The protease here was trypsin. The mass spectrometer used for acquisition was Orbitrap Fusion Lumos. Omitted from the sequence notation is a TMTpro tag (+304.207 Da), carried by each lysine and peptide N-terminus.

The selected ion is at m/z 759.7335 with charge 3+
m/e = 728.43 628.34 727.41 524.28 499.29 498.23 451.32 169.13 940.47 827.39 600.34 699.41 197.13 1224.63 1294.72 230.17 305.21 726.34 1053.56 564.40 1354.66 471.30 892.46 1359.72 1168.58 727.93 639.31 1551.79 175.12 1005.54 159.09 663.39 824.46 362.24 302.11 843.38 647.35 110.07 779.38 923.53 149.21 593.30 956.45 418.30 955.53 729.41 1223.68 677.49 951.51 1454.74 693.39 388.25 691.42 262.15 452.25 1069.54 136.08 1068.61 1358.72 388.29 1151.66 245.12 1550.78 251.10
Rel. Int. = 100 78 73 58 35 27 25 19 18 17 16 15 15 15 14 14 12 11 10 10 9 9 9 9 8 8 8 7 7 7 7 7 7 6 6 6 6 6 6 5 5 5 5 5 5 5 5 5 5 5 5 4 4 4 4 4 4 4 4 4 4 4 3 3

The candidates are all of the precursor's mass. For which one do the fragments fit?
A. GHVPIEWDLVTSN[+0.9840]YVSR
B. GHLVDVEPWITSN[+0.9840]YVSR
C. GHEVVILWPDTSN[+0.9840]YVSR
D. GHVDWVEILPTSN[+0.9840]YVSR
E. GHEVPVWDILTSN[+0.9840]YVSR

Choice E (GHEVPVWDILTSN[+0.9840]YVSR). Count of matched b and y ions: 8 for A, 10 for B, 11 for C, 8 for D and 18 for E.

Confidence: 0.99
Peak assignments: 110.07 (imm. H); 136.08 (imm. Y); 159.09 (imm. W); 169.13 (int. VP-CO); 175.12 (y1); 197.13 (int. VP); 245.12 (y2-NH3); 262.15 (y2); 302.11 (int. WD); 305.21 (whole tag); 362.24 (b1); 471.30 (a2); 498.23 (int. PVWD); 499.29 (b2); 524.28 (y4); 600.34 (a3); 628.34 (b3); 639.31 (y5); 699.41 (a4); 726.34 (y6); 727.41 (b4); 824.46 (b5); 827.39 (y7); 923.53 (b6); 940.47 (y8); 1053.56 (y9); 1168.58 (y10); 1224.63 (b8); 1354.66 (y11); 1550.78 (y13)